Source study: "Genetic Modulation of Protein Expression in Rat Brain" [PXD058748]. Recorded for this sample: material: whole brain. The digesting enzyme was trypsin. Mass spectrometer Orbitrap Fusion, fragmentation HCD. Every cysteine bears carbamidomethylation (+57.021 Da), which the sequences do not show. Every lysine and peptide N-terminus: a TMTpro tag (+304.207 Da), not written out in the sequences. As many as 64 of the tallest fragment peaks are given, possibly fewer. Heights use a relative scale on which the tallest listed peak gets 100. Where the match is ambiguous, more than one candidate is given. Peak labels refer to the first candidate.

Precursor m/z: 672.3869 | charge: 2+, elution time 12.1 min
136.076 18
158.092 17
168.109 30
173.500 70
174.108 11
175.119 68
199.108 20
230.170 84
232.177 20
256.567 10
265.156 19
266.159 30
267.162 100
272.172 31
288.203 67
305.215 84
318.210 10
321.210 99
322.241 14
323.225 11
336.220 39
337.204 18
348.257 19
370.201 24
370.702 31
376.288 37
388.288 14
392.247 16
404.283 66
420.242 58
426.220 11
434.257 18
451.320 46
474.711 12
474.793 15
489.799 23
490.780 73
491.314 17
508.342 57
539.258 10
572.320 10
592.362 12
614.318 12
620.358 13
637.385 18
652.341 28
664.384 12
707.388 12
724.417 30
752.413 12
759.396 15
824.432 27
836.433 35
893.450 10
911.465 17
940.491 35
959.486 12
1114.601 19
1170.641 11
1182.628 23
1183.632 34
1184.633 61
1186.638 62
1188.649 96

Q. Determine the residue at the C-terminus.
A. Lysine, i.e. K.

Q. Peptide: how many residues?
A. 7 amino acid residues.

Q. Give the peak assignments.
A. 305.215 cleaved tag | 376.288 a1 | 404.283 b1 | 451.320 y1 | 491.314 b2 | 508.342 y2 | 592.362 a3 | 620.358 b3 | 637.385 y3 | 707.388 b4 | 724.417 y4 | 836.433 b5 | 893.450 b6 | 940.491 y6

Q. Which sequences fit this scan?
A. VSESEGK 0.99

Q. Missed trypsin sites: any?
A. None.

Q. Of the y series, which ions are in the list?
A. y1, y2, y3, y4 and y6.